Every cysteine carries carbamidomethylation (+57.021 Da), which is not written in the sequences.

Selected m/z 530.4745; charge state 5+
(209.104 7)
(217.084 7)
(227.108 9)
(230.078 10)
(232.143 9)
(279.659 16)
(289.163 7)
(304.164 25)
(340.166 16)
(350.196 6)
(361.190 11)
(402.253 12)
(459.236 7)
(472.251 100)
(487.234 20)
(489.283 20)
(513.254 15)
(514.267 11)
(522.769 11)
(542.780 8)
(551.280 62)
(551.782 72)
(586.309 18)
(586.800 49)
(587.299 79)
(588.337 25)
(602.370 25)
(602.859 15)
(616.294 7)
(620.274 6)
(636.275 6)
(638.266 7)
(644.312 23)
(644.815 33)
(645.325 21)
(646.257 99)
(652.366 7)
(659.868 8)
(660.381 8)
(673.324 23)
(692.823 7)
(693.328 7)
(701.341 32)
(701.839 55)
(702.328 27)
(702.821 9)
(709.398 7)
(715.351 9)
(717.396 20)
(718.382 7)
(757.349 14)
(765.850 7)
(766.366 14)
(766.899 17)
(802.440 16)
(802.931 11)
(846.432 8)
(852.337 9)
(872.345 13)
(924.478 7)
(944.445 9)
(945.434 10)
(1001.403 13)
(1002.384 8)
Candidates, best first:
- KSQGAGSGQDEADVDPQRPPRPEVK 0.90
PTMs: none | Formula: C109H178N36O41 | Precursor error: +15.5 ppm | Protein's organism: Homo sapiens | Order taken from the database: K1-A5, G6-S7, D10-E11, D15-K25
Fragment matches: 472.251 b(5) | 616.294 b(7) | 659.868 y(11)^2 | 673.324 b(8) | 709.398 y(12)^2 | 766.899 y(13)^2 | 802.440 y(14)^2 | 924.478 y(16)^2

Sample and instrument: Sample: Homo sapiens. Experimental condition: strain: HK-2; material: cells. Proteins were digested with trypsin. Spectra were acquired by HCD fragmentation; the instrument was Q Exactive.